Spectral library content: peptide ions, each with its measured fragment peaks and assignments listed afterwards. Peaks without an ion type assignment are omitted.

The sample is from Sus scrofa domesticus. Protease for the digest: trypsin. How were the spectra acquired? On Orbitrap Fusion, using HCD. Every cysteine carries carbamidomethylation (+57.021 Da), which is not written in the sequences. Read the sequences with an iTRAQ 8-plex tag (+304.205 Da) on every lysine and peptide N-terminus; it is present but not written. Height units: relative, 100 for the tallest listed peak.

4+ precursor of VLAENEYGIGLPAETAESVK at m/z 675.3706
(136.076 60) <Imm-Y>
(141.102 8) <PA-CO internal>
(143.118 11) <GI-CO internal>
(169.098 24) <PA internal>
(171.113 9) <GI internal>
(201.087 10) <AE internal>
(226.083 10) <EN-H2O internal>
(228.134 11) <GIG internal>
(244.093 11) <EN internal>
(298.140 29) <PAE internal>
(399.188 9) <PAET internal>
(404.276 57) <b1>
(451.314 100) <y1>
(517.362 35) <b2>
(550.381 19) <y2>
(588.397 33) <b3>
(637.416 27) <y3>
(717.441 29) <b4>
(766.459 16) <y4>
(831.485 24) <b5>
(837.497 10) <y5>
(938.541 10) <y6>
(960.526 44) <b6>
(1180.610 24) <b8>
Probability: 99%